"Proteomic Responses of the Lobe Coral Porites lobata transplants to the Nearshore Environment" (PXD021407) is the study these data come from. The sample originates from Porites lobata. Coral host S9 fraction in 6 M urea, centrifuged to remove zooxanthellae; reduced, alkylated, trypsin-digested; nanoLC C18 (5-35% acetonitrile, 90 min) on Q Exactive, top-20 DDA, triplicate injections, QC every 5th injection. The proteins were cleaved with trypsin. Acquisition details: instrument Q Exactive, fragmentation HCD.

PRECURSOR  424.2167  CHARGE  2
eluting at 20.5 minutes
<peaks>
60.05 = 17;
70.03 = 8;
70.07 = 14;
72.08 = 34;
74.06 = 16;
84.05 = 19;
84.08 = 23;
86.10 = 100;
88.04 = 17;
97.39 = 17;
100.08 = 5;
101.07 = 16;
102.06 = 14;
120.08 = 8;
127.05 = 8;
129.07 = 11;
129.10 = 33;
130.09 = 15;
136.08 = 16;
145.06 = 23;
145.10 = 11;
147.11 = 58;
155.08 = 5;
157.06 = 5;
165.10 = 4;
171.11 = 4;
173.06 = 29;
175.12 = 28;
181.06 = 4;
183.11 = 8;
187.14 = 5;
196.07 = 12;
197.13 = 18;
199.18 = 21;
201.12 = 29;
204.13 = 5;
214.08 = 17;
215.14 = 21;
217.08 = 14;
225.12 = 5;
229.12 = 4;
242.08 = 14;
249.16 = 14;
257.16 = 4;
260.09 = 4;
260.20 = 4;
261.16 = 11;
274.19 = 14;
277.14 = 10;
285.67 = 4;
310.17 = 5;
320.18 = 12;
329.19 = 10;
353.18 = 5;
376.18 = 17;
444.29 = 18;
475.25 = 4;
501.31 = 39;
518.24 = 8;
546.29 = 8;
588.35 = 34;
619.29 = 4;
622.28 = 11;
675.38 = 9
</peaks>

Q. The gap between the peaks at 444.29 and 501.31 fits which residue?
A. The step is 57.02; glycine (G) has residue mass 57.02 and matches it.

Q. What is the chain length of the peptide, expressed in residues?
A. Peptide length = 9 residues.

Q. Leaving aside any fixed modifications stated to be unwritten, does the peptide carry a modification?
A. Nope.

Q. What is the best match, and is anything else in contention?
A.
1. DGSSGGIVR 0.99

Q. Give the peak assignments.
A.
mz,ion
60.05,imm(S)
72.08,imm(V)
86.10,imm(L/I)
88.04,a1
145.06,a2
173.06,b2
175.12,y1
242.08,b3-H2O
257.16,y2-NH3
260.09,b3
274.19,y2
285.67,y6-H2O++
329.19,y7-H2O++
444.29,y4
501.31,y5
588.35,y6
675.38,y7